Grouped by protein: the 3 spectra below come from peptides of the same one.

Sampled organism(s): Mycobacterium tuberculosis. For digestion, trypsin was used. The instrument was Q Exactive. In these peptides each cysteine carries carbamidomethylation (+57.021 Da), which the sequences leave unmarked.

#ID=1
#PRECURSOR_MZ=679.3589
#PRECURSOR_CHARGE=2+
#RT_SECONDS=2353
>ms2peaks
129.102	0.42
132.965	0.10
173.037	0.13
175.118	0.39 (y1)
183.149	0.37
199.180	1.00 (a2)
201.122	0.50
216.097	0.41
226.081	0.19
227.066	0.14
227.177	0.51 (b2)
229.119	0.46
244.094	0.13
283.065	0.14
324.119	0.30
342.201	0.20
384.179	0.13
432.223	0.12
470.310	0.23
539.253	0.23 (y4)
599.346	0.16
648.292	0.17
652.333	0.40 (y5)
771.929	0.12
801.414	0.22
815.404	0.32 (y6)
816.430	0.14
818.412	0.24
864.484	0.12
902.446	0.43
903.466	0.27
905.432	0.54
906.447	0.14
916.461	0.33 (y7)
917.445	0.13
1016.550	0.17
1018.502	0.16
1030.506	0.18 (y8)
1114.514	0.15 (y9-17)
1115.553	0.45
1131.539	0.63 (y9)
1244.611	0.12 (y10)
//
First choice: ILTNTYINSYR (confidence 0.99)

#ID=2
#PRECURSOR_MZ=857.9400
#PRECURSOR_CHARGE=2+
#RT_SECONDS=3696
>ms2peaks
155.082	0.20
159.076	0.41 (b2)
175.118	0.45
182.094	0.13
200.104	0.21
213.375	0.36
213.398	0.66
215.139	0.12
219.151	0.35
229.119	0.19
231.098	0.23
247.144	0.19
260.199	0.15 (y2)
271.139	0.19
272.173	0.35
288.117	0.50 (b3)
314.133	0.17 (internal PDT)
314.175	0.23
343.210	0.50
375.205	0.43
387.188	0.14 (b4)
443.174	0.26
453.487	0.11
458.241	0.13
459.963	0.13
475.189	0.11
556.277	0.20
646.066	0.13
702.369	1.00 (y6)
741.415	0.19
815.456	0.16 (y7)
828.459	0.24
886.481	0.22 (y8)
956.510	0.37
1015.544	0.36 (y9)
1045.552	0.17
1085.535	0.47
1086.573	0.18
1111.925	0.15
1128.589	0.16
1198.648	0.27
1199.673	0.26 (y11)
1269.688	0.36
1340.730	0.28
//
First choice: SAEVEALEALPDTEIK (confidence 0.98)
Probable co-eluting peptide: FVQAALEQSGLLDAPR, 2+, precursor 857.96. Ions: 175.118 y1; 247.144 b2; 272.173 y2; 343.210 y3; 375.205 b3; 828.459 y8; 1198.648 y11; 1269.688 y12

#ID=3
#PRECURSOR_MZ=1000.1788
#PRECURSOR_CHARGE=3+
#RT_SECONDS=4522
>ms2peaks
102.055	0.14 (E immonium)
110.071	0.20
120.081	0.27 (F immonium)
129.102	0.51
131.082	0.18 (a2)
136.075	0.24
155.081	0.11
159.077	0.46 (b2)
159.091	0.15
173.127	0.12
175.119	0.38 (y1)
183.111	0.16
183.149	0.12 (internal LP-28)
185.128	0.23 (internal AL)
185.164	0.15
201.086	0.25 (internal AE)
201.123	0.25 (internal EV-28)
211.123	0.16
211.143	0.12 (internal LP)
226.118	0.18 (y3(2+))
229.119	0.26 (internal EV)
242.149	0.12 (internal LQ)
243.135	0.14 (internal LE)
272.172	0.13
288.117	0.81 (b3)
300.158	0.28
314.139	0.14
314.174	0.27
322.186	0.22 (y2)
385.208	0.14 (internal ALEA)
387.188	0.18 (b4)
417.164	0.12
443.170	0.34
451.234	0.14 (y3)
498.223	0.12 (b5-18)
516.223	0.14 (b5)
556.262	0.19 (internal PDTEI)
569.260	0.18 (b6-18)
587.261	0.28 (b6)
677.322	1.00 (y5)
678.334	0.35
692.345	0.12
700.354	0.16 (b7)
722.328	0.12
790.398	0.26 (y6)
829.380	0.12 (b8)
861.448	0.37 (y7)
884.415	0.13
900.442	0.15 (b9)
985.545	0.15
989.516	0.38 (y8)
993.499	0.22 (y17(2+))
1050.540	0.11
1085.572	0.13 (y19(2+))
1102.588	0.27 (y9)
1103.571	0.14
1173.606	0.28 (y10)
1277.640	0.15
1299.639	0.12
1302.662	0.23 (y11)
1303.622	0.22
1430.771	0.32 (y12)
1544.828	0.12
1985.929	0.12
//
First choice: SAEVEALEALPDTEIKEALQALPEEFR (confidence 0.99)

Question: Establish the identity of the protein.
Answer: ECF RNA polymerase sigma factor SigH (sigH, P9WGH9).

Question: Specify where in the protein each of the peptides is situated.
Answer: ILTNTYINSYR (85-95), SAEVEALEALPDTEIK (127-142), SAEVEALEALPDTEIKEALQALPEEFR (127-153).

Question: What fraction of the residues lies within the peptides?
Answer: 38 of 216 residues covered (18%).